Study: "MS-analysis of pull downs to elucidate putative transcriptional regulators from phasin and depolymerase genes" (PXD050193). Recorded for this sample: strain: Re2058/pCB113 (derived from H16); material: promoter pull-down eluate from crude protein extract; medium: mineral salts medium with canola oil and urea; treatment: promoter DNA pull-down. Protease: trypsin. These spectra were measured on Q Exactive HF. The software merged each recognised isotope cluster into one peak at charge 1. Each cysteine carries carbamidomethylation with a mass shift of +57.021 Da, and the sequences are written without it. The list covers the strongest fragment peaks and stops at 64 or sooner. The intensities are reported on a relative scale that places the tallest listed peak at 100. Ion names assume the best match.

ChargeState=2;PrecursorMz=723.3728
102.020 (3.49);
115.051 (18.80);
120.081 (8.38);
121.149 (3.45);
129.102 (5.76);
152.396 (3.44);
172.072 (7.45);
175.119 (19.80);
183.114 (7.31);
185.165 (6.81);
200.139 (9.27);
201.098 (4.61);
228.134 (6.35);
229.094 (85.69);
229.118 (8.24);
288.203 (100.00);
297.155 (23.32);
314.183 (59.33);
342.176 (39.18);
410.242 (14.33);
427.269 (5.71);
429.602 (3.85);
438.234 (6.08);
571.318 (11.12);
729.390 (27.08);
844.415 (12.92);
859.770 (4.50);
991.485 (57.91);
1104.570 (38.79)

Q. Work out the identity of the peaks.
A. 115.051 is b2+; 120.081 is imm. F; 172.072 is GN internal; 175.119 is y1+; 200.139 is NI-CO internal; 201.098 is a3+; 228.134 is NI internal; 229.094 is b3+; 229.118 is DI internal; 288.203 is y2+; 314.183 is a4+; 342.176 is b4+; 438.234 is b5-NH3+; 571.318 is y5+; 729.390 is y7+; 844.415 is y8+; 991.485 is y9+; 1104.570 is y10+

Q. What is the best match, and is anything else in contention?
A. GGNIIFDGTPADIR (very strong)

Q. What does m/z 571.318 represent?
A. The peak at m/z 571.318 belongs to y5+, i.e. the last 5 residues (PADIR), charge 1+.

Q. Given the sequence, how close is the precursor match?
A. Against the calculated m/z of 723.3728, the error is 0.0 ppm.